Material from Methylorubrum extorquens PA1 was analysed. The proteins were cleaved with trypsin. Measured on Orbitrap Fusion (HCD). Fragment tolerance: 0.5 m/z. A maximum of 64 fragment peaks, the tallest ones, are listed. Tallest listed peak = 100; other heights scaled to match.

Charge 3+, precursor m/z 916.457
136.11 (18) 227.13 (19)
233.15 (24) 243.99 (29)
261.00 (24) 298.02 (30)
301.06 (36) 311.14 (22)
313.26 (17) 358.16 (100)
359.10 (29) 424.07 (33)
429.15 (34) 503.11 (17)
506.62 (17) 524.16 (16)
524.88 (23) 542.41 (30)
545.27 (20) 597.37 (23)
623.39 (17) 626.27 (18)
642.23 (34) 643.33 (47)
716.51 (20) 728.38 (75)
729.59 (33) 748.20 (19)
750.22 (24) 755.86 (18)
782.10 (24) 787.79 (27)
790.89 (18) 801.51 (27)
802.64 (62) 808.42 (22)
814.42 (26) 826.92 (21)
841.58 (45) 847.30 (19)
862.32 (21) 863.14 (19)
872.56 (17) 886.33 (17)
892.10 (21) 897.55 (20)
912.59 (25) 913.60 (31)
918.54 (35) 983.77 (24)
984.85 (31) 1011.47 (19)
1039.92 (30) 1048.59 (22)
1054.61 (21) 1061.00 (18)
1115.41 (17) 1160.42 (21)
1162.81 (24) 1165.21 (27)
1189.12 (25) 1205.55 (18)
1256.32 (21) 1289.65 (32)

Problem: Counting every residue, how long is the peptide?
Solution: It contains 26 residues.

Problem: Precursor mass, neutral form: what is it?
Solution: 2746.349 Da, which is the difference m/z − 1.00728 multiplied by 3.

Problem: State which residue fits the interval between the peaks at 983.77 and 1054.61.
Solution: It works out to 70.84, which fits alanine (A) (residue mass 71.04).

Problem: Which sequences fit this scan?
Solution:
1. LAPEHPYPAALEDC(+57.02)EAAALWLAGPGK, probability 0.99

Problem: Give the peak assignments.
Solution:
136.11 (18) [imm. Y] 227.13 (19) [?]
233.15 (24) [?] 243.99 (29) [?]
261.00 (24) [?] 298.02 (30) [?]
301.06 (36) [y3] 311.14 (22) [?]
313.26 (17) [?] 358.16 (100) [y4]
359.10 (29) [y4 isotope] 424.07 (33) [?]
429.15 (34) [y5] 503.11 (17) [?]
506.62 (17) [?] 524.16 (16) [b10++ or y6-H2O]
524.88 (23) [?] 542.41 (30) [y6]
545.27 (20) [?] 597.37 (23) [?]
623.39 (17) [?] 626.27 (18) [?]
642.23 (34) [?] 643.33 (47) [?]
716.51 (20) [?] 728.38 (75) [y7]
729.59 (33) [?] 748.20 (19) [?]
750.22 (24) [?] 755.86 (18) [?]
782.10 (24) [?] 787.79 (27) [?]
790.89 (18) [?] 801.51 (27) [?]
802.64 (62) [?] 808.42 (22) [b7]
814.42 (26) [?] 826.92 (21) [?]
841.58 (45) [y8] 847.30 (19) [b15++]
862.32 (21) [?] 863.14 (19) [?]
872.56 (17) [?] 886.33 (17) [y17++]
892.10 (21) [?] 897.55 (20) [?]
912.59 (25) [y9] 913.60 (31) [?]
918.54 (35) [b17++] 983.77 (24) [y10]
984.85 (31) [?] 1011.47 (19) [?]
1039.92 (30) [?] 1048.59 (22) [?]
1054.61 (21) [y11] 1061.00 (18) [?]
1115.41 (17) [?] 1160.42 (21) [?]
1162.81 (24) [?] 1165.21 (27) [?]
1189.12 (25) [?] 1205.55 (18) [?]
1256.32 (21) [?] 1289.65 (32) [b12]

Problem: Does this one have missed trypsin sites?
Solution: Missed sites: 0.

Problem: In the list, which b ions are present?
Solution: b7, b12, b15 and b17.